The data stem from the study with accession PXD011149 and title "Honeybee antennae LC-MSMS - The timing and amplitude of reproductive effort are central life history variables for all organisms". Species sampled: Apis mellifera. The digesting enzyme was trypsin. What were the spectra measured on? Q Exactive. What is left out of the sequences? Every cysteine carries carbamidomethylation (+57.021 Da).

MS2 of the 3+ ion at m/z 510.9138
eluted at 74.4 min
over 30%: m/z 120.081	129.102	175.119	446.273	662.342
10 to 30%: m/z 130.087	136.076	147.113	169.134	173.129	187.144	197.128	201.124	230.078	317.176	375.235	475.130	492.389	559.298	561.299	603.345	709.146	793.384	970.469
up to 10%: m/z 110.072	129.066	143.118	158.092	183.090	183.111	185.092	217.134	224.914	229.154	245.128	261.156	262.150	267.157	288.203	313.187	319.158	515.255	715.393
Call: TLDNFFMTDAISR
Match confidence: 0.99
Calculated monoisotopic mass: 1529.7184 Da
Backbone bonds with an ion: 7 of 12
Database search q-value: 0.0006
Protein: NADH-ubiquinone oxidoreductase 75 kDa subunit, mitochondrial (Ndufs1, A0A7M6W5S3)
Residues: 695-707
Precursor neutral mass: 1529.720 Da
Identified fragments: 120.081 = imm(F), 158.092 = y1-17, 173.129 = internal IS-28, 175.119 = y1, 183.111 = internal IS-18, 187.144 = a2, 197.128 = b2-18, 201.124 = internal IS, 230.078 = internal DN, 245.128 = y2-17, 262.150 = y2, 375.235 = y3, 446.273 = y4, 561.299 = y5, 662.342 = y6, 793.384 = y7